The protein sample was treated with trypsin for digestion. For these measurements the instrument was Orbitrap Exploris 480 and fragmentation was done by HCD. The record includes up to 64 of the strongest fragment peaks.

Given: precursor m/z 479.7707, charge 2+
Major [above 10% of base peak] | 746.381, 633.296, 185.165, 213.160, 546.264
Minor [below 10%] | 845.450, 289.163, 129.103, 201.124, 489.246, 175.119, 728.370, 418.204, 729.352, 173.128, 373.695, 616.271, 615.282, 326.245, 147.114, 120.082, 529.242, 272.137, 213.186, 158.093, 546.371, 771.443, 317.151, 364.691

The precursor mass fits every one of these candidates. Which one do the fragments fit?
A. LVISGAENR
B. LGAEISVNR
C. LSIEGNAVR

Candidate A. Matches (b and y ions) = 12 for A, 3 for B and 3 for C.

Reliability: 99%
Fragment matches: {"y1": 175.119, "y2": 289.163, "y3": 418.204, "y4": 489.246, "y5": 546.264, "y6": 633.296, "y6²⁺": 317.151, "y7": 746.381, "y7²⁺": 373.695, "y8": 845.450, "b2": 213.160, "b3": 326.245, "y1-NH3": 158.093, "y2-NH3": 272.137, "y5-NH3": 529.242, "y6-H2O": 615.282, "y6-NH3": 616.271, "y7-H2O": 728.370, "y7-NH3": 729.352, "y7-H2O²⁺": 364.691, "a2": 185.165, "internal-IS-CO": 173.128, "internal-IS": 201.124}